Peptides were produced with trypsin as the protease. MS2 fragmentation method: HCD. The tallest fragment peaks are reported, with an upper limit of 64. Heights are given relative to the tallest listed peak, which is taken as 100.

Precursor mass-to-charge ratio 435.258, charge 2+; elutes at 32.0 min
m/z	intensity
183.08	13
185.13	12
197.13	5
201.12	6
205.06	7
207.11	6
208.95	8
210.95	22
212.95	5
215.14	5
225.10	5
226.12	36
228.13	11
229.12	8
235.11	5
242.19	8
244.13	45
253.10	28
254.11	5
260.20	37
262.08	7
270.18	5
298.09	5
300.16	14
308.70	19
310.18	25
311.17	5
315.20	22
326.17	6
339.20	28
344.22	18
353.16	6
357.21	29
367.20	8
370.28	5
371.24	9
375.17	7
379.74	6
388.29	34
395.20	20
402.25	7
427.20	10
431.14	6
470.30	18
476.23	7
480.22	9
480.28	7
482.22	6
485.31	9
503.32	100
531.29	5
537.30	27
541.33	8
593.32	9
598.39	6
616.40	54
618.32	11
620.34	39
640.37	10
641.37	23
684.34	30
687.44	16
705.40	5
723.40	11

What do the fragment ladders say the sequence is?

Neutral mass 868.501 Da (precursor m/z 435.258, 2+).

y-ion ladder, read starting at the C-terminus, from H2O plus a proton (19.018):
y2 260.20: +241.18 = a gap, perhaps K + L/I
y3 388.29: +128.09 = K
y4 503.32: +115.03 = D
y5 616.40: +113.08 = L/I
y6 687.44: +71.04 = A
Remainder from the last y ion to MH+: 182.07 = an open gap

From a start of one proton (1.007), the b ions read from the N-terminal end:
b 183.08: +182.07 = an open gap
b 254.11: +71.03 = A
b 367.20: +113.09 = L/I
b 482.22: +115.02 = D
b 723.40: +241.18 = a gap, perhaps K + L/I
From the last b ion up to MH+ less water: 128.10 = K

Across the two ladders, b 723.40 to the complement of y 260.20: 113.08 = L/I

These singly charged ions give only part of the sequence: [182.07 Da]ALDKLK. Leu and Ile weigh the same, so both are written L.

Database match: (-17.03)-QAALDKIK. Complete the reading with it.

182.07 Da is (-17.03)-QA, whose residues add up to 182.069.
Whole peptide: calculated 868.502 Da, measured 868.501.

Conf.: confident
Peak assignments:
| m/z | ion |
|---|---|
| 183.08 | b2 |
| 226.12 | a3 |
| 242.19 | y2-H2O |
| 254.11 | b3 |
| 260.20 | y2 |
| 300.16 | int. ALD |
| 308.70 | y5++ |
| 339.20 | a4 |
| 344.22 | y6++ |
| 357.21 | int. LDK |
| 367.20 | b4 |
| 370.28 | y3-H2O |
| 379.74 | y7++ |
| 388.29 | y3 |
| 470.30 | int. LDKI |
| 482.22 | b5 |
| 485.31 | y4-H2O |
| 503.32 | y4 |
| 598.39 | y5-H2O |
| 616.40 | y5 |
| 687.44 | y6 |
| 705.40 | b7-H2O |
| 723.40 | b7 |